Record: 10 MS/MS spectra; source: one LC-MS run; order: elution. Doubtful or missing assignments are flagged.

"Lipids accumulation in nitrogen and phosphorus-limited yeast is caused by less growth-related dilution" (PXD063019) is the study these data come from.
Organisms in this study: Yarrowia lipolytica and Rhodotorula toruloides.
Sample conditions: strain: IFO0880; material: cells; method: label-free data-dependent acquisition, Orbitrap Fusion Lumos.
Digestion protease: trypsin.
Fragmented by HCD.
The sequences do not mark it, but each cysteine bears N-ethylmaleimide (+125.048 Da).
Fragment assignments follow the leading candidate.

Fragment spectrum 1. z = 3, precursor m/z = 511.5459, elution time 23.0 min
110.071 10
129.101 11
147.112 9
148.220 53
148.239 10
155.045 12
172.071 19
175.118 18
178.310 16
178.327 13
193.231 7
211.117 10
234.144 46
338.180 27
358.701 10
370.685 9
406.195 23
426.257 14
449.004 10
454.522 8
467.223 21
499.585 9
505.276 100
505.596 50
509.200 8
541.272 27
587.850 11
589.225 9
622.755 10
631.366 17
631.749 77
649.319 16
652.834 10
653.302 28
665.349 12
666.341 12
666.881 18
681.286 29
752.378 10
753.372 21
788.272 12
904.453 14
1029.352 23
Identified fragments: -
Sequence: unidentified

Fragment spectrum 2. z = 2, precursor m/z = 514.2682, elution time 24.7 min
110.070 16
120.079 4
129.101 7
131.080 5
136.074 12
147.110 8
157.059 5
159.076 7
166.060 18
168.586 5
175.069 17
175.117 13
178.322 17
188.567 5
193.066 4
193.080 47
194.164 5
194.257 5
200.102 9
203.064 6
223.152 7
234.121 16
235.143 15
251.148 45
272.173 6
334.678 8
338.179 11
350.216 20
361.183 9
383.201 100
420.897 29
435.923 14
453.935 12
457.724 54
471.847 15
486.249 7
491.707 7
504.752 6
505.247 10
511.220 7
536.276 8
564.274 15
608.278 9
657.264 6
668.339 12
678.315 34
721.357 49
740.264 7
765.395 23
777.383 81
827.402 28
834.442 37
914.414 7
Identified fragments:
- 175.12: y1 +R
- 338.18: y2 +Y
- 564.27: y4 +PE
- 678.32: y5 +N
- 777.38: y6 +V
- 457.72: y7(2+) +H
- 251.15: b2 +IH
- 350.22: b3 +V
- 223.15: a2
- 110.07: imm(H)
- 136.07: imm(Y)
Sequence: IHVNPEYR
Confidence in the match: 95%
PTMs: none
Matched intensity: 33%
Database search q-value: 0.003

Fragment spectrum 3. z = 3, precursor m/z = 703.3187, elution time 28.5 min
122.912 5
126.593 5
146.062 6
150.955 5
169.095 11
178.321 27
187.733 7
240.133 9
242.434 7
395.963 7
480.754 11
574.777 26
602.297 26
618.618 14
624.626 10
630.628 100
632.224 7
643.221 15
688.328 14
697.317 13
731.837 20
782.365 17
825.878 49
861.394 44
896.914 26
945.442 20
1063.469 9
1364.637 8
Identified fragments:
- 782.37: y14(2+)
- 825.88: y15(2+) +S
- 861.39: y16(2+) +A
- 896.91: y17(2+) +A
- 146.06: a1
- 697.32: precursor-H2O(3+)
Sequence: (ac)-MAAAASSAGRAPMEELEMDK
Confidence in the match: 60%
Close rivals: another sequence or form [40%]

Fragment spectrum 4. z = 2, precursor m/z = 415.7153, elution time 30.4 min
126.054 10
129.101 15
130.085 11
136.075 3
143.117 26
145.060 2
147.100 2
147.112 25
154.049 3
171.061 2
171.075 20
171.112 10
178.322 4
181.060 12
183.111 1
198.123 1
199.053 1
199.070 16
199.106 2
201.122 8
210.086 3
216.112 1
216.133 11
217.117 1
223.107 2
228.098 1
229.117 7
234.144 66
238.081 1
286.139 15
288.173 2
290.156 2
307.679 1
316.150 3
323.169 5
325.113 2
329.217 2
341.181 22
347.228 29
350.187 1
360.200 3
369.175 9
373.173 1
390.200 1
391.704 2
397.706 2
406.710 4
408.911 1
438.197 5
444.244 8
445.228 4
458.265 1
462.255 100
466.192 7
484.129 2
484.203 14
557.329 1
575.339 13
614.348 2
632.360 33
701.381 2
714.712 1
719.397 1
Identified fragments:
- 147.11: y1 +K
- 234.14: y2 +S
- 347.23: y3 +I
- 632.36: y6 +TPS
- 719.40: y7 +S
- 360.20: y7(2+)
- 199.07: b2 +(pyro)-QS
- 484.20: b5 +TPS
- 129.10: y1-H2O
- 130.09: y1-NH3
- 216.13: y2-H2O
- 217.12: y2-NH3
- 329.22: y3-H2O
- 614.35: y6-H2O
- 307.68: y6-H2O(2+)
- 701.38: y7-H2O
- 181.06: b2-H2O
- 466.19: b5-H2O
- 171.08: a2
- 406.71: precursor-H2O(2+)
- 171.11: internal TP-CO
- 183.11: internal SI-H2O
- 199.11: internal TP
- 201.12: internal SI
- 286.14: internal STP
- 373.17: internal STPS
Sequence: (pyro)-QSTPSISK
Confidence in the match: 70%
Close rivals: another sequence or form [30%]

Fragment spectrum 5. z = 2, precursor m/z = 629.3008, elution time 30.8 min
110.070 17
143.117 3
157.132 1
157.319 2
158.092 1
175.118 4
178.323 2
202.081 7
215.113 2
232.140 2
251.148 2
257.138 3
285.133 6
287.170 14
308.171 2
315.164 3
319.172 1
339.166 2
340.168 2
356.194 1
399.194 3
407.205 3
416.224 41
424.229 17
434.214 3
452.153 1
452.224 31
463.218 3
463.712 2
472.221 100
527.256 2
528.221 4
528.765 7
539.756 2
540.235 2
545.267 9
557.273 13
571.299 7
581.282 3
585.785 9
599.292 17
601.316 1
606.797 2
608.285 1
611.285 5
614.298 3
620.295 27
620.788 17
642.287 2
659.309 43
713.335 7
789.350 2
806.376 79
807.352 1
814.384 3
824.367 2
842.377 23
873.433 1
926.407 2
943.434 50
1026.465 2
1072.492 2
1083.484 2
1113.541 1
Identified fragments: -
Sequence: no confident match

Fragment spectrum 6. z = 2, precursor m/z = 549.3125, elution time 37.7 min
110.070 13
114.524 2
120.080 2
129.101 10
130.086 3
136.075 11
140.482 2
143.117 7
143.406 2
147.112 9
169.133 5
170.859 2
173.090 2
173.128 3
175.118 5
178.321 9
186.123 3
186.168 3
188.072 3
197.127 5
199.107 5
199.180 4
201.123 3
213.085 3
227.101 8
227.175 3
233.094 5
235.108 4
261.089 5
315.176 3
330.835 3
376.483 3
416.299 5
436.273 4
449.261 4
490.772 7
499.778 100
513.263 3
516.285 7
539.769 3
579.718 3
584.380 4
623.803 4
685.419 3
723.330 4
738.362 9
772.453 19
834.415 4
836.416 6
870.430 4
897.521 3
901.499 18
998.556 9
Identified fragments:
- 147.11: y1 +K
- 584.38: y5
- 685.42: y6 +T
- 772.45: y7 +S
- 901.50: y8 +E
- 998.56: y9 +P
- 499.78: y9(2+)
- 197.13: b2 +VP
- 129.10: y1-H2O
- 130.09: y1-NH3
- 490.77: y9-H2O(2+)
- 169.13: a2
- 199.11: internal TP
- 227.10: internal PE
Sequence: VPESTPQVLK
Confidence in the match: 98%
PTMs: none
Matched intensity: 55%
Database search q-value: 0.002

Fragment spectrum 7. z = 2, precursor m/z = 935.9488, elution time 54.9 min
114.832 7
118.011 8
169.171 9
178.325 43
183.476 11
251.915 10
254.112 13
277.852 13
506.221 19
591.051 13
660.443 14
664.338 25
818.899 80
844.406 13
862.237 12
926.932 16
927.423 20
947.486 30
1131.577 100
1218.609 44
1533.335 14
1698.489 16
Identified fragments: -
Sequence: unassigned

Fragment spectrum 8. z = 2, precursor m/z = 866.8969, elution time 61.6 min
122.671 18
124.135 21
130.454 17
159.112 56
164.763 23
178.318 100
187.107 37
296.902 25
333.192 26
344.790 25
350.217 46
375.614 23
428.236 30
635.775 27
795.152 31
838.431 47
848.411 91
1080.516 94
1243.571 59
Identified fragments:
- 1080.52: y10
- 1243.57: y11 +Y
- 187.11: b2 +SV
- 159.11: a2
Sequence: SVSSEYGDFESDGLIK
Confidence in the match: 60%
Close rivals: another sequence or form [40%]

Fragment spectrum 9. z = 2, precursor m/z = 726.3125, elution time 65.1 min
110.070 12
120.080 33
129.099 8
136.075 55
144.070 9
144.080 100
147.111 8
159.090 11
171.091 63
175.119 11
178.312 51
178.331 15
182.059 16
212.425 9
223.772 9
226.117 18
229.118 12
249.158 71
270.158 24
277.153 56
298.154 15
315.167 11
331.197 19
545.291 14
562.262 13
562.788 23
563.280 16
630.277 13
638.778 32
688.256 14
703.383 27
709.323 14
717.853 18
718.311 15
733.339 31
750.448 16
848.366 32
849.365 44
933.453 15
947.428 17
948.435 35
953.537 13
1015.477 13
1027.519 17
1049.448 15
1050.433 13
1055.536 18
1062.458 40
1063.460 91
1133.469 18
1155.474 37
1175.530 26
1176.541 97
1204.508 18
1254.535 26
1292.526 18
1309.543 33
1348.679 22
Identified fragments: -
Sequence: none found

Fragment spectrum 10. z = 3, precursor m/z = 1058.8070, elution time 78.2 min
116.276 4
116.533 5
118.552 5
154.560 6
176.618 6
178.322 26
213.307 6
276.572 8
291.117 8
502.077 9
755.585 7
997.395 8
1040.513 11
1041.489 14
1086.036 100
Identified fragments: -
Sequence: not identified